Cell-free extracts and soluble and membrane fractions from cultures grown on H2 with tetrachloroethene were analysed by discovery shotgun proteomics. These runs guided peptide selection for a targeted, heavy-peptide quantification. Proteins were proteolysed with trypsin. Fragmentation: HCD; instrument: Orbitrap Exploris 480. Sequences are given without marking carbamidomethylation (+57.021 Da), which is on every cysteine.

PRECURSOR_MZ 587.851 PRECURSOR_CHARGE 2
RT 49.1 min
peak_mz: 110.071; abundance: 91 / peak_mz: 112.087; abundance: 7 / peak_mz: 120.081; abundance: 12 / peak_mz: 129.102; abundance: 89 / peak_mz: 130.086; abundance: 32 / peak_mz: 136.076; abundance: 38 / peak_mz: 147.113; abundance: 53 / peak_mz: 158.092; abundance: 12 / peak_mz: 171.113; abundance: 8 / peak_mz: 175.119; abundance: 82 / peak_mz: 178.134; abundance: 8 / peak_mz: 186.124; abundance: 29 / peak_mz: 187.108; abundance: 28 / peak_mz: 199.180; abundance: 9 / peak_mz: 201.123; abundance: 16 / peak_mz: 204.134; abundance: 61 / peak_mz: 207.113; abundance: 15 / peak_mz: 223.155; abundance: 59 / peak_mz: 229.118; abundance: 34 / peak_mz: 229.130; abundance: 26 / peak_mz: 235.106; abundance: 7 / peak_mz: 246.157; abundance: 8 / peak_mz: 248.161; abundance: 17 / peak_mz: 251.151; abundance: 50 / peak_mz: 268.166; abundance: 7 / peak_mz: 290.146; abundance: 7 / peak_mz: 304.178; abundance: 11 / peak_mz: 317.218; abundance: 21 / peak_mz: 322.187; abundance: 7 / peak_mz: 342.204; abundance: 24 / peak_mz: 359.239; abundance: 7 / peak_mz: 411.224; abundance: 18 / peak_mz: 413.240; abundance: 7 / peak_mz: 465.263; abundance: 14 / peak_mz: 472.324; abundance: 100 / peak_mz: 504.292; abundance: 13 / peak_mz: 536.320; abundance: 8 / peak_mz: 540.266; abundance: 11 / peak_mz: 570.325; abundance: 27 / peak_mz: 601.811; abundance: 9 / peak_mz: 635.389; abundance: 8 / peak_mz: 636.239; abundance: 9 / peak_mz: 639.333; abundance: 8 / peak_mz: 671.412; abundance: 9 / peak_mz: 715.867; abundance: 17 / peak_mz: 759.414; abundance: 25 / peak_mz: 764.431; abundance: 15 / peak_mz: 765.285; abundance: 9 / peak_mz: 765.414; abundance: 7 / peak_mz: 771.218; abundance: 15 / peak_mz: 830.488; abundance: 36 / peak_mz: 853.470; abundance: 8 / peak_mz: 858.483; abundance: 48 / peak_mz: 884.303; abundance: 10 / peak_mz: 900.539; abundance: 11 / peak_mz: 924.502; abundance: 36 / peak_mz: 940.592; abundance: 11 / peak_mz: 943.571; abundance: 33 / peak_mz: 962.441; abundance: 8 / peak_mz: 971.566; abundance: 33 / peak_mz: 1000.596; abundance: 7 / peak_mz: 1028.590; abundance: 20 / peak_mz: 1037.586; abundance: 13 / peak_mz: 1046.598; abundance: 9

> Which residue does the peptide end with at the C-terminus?
Lysine (K)

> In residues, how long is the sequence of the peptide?
Residue count: 11.

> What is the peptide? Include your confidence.
AYLRPGTVLGK
Estimated confidence: very strong

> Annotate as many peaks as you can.
| m/z | ion |
|---|---|
| 112.087 | imm. R-NH3 |
| 129.102 | y1-H2O |
| 130.086 | y1-NH3 |
| 136.076 | imm. Y |
| 147.113 | y1 |
| 186.124 | y2-H2O |
| 187.108 | y2-NH3 |
| 204.134 | y2 |
| 207.113 | a2 |
| 235.106 | b2 |
| 317.218 | y3 |
| 504.292 | b4 |
| 671.412 | y7 |
| 759.414 | b7 |
| 830.488 | a8 |
| 858.483 | b8 |
| 940.592 | y9 |
| 943.571 | a9 |
| 971.566 | b9 |
| 1000.596 | a10 |
| 1028.590 | b10 |

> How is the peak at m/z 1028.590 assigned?
m/z 1028.590 = b10; the first 10 residues (AYLRPGTVLG), charge 1+.

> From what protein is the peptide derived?
Bifunctional protein GlmU (glmU, A0A857DGH1), residues 328 to 338.

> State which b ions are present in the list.
b2, b4, b7, b8, b9 and b10.

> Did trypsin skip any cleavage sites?
No, none.